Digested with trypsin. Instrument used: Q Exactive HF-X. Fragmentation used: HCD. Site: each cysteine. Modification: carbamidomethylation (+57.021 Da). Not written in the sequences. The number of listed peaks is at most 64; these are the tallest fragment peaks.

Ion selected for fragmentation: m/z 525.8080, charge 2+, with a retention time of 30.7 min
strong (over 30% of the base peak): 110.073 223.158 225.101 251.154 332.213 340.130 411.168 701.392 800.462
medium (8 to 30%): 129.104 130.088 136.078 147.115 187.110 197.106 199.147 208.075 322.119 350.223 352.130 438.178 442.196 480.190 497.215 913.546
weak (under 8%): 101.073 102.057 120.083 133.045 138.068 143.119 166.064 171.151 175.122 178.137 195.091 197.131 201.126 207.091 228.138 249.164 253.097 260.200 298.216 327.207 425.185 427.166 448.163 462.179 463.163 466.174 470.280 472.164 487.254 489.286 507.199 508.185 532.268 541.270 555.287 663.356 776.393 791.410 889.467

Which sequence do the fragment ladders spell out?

Charge 2+ and m/z 525.8080 put the neutral mass of the precursor at 1049.601 Da.

Stepping through the y ions from the C-terminus, beginning from water plus a proton (19.018):
y1 147.115: +128.097 = K
y2 260.200: +113.085 = L/I
y? 701.392: +441.192 = a gap (residues unknown)
y? 800.462: +99.070 = V
y? 913.546: +113.084 = L/I
What remains between the final y ion and the whole peptide (MH+)? 137.06 = H

b ions, from the N-terminus, starting at a proton (1.007):
b2 251.154: +250.147 = a gap that may be H + L/I (this step gives no order)
b3 350.223: +99.069 = V
b? 663.356: +313.133 = a gap (residues unknown)
b? 791.410: +128.054 = Q
Gap between the last b ion and the whole peptide (MH+, less water): 241.19 = a gap that may be K + L/I (this step gives no order)

The steps fix HLV<313.133>QLK, where a mass stands for residues that they leave open. Read L as L or I.

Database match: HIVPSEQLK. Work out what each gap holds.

313.133 = PSE (calculated 313.127)
Peptide mass: 1049.587 Da (calculated).

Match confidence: 99%
Assignments:
101.073: imm. Q
102.057: imm. E
110.073: imm. H
129.104: y(1)-H2O
130.088: y(1)-NH3
147.115: y(1)
197.131: VP internal
223.158: a(2)
251.154: b(2)
260.200: y(2)
332.213: b(3)-H2O
350.223: b(3)
442.196: PSEQ internal
555.287: PSEQL internal
663.356: b(6)
701.392: y(6)
791.410: b(7)
800.462: y(7)
913.546: y(8)